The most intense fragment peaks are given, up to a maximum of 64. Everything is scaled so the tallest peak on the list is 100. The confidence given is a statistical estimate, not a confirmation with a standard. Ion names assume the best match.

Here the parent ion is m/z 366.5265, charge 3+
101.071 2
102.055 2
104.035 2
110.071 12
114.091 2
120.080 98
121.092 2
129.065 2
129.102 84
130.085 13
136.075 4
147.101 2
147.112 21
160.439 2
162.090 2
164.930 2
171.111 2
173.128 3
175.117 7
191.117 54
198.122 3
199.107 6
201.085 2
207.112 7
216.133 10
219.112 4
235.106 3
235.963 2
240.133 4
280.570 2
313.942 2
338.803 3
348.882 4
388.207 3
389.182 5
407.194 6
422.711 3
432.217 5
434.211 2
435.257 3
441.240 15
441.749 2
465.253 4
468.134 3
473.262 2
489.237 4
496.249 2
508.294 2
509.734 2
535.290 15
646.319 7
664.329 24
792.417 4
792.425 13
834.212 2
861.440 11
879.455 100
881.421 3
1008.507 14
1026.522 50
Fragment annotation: y1 (147.112); y3 (407.194); y4 (535.290); y5 (664.329); y6 (792.425); y7 (879.455); y8 (1026.522); b2 (219.112); y1-H2O (129.102); y1-NH3 (130.085); y3-H2O (389.182); y5-H2O (646.319); y6-NH3(2+) (388.207); y7-H2O (861.440); y8-H2O (1008.507); a2 (191.117); SK-H2O internal (198.122); FS-CO internal (207.112); SK internal (216.133); FS internal (235.106); immonium E (102.055); immonium F (120.080)
Peptide call: AFSKEKMEK
Reliability: 0.99
Mods: none
Chemical formula: C48H80N12O15S
Monoisotopic mass: 1096.5587 Da
Intensity explained: 81%
Backbone bonds with an ion: 7 of 8
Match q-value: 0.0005
Protein: Caveolae-associated protein 1 (CAVIN1, Q6NZI2)
Observed mass: 1096.558 Da
Order taken from the database: M7-E8

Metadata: Species sampled: Homo sapiens. The digesting enzyme was trypsin. Instrument: Q Exactive. The software merged each recognised isotope cluster into one peak at charge 1.